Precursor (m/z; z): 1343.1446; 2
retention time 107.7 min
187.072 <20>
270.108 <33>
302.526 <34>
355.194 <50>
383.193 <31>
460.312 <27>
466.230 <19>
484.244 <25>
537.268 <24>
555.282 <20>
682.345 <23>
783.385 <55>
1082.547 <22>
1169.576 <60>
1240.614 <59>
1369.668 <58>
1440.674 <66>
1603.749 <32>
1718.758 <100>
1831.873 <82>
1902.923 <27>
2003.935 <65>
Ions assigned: y4 = 460.312, y10 = 1169.576, y11 +A = 1240.614, y12 +E = 1369.668, y13 +A = 1440.674, y16 +LDY = 1831.873, y17 +A = 1902.923, y18 +T = 2003.935, b2 +DA = 187.072, b7 = 682.345, b8 +T = 783.385, b11 +ALD = 1082.547, b16 = 1603.749, b17 +D = 1718.758, int(PDG) = 270.108, int(LPDG) = 383.193, int(PDGLT) = 484.244, int(PDGLTA) = 555.282
Candidates, best first:
* DALPDGLTALDYAEASDQDTYTVLK (99%)
Calculated mass: 2684.2705 Da
Precursor mass error: +1.5 ppm
Explained intensity: 86%
Bond coverage: 12 of 24
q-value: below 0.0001
Protein match: Glycine/betaine ABC transporter permease (MLI01_00620, A0A4Y4B4G6)
Residues: 127-151
Order not shown by the fragments: D1-A2, L3-L7, L10-D11, Q18-Y21, T22-K25

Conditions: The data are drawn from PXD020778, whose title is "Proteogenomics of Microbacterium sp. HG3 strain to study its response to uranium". Derived from Microbacterium sp. Recorded for this sample: strain: HG3. Proteins were proteolysed with trypsin. What were the spectra measured on? Q Exactive HF.